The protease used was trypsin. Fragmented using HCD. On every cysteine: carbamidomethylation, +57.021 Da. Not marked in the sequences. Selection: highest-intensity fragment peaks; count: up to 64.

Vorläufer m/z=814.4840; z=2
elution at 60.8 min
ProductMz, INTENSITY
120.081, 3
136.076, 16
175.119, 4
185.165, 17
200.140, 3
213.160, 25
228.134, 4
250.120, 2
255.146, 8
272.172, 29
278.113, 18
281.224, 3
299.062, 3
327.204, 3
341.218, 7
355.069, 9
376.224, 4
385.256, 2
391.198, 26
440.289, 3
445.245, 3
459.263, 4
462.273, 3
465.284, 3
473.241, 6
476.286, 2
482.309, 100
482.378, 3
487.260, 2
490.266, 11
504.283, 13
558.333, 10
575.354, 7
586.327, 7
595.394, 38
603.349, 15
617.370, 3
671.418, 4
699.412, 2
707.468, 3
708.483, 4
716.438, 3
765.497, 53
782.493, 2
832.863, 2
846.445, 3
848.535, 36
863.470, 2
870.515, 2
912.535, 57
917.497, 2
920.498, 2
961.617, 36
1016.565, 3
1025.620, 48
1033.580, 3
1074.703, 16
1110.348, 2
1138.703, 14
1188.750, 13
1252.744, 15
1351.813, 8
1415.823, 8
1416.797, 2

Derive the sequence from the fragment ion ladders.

The precursor appears at m/z 814.4840 with charge 2+; its neutral mass is 1626.953 Da.

From the C-terminus, the y series, with water plus one proton (19.018) as its origin:
y1 175.119: +156.101 = R
y2 272.172: +97.053 = P
y3 385.256: +113.084 = L/I
y4 482.309: +97.053 = P
y5 595.394: +113.085 = L/I
y6 708.483: +113.089 = L/I
y7 765.497: +57.014 = G
y8 912.535: +147.038 = M(+15.99)
y9 1025.620: +113.085 = L/I
y10 1138.703: +113.083 = L/I
y11 1252.744: +114.041 = N
y12 1415.823: +163.079 = Y
Gap from the last y ion to MH+: 212.14 = a gap consistent with L/I + V

b series | from N-terminus | start H+ (1.007):
b2 213.160: +212.153 = a gap consistent with L/I + V
b3 376.224: +163.064 = Y
b4 490.266: +114.042 = N
b5 603.349: +113.083 = L/I
b6 716.438: +113.089 = L/I
b7 863.470: +147.032 = M(+15.99)
b8 920.498: +57.028 = G
b9 1033.580: +113.082 = L/I

Sequence with mass gaps: [gap 212.153]YNLLM[Oxidation]GLLPLPR. L = Leu or Ile.

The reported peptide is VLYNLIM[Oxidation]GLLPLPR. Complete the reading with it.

212.153 = VL (calculated 212.152)
Its calculated mass is 1626.953 Da, and the precursor gives 1626.953.

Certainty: almost certain, 99%
Fragment matches: 482.309 [y4] | 912.535 [y8] | 765.497 [y7] | 1025.620 [y9] | 595.394 [y5] | 848.535 [y8-64] | 961.617 [y9-64] | 272.172 [y2] | 391.198 [int LYN] | 213.160 [b2] | 278.113 [int YN] | 185.165 [a2] | 136.076 [imm Y] | 1074.703 [y10-64] | 603.349 [b5] | 1252.744 [y11] | 1138.703 [y10] | 504.283 [int LYNL] | 1188.750 [y11-64] | 490.266 [b4] | 1415.823 [y12] | 1351.813 [y12-64] | 255.146 [y2-17] | 586.327 [b5-17] | 341.218 [int NLI] | 575.354 [a5] | 473.241 [b4-17] | 228.134 [int NL] | 708.483 [y6] | 376.224 [b3] | 175.119 [y1] | 846.445 [b7-17] | 1033.580 [b9] | 716.438 [b6] | 200.140 [int NL-28] | 462.273 [a4] | 465.284 [y4-17] | 699.412 [b6-17] | 250.120 [int YN-28] | 920.498 [b8] | 385.256 [y3] | 863.470 [b7]